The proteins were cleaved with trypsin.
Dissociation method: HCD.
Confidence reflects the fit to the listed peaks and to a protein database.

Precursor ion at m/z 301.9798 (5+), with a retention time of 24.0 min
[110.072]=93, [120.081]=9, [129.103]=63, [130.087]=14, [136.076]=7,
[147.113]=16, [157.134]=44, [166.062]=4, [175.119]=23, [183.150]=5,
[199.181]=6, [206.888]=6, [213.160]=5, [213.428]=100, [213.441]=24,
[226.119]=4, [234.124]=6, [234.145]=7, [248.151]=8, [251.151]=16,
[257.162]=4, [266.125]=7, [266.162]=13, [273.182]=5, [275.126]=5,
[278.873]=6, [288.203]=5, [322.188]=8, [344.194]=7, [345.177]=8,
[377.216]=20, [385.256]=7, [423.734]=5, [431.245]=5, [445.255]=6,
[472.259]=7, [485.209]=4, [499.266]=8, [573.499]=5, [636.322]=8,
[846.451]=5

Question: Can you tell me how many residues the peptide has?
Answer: 13 amino acid residues.

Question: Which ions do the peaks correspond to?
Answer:
147.113,y1 +K
234.145,y2 +S
499.266,y4 +HQ
636.322,y5 +H
423.734,y7++ +PL
472.259,y8++ +P
129.103,y1-H2O
130.087,y1-NH3
344.194,y3-H2O
345.177,y3-NH3
273.182,b5-H2O++
157.134,a2
322.188,int(ALH)
445.255,int(PPLH)
110.072,imm. H

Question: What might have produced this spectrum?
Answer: {"LALHKPPLHHQSK": "very high"}

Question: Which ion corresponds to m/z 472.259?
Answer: That peak, m/z 472.259, is y8++: the last 8 residues (PPLHHQSK), charge 2+.

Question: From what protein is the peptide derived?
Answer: Cleavage and polyadenylation specificity factor subunit 1 (CPSF1, Q10570, Homo sapiens), residues 682 to 694.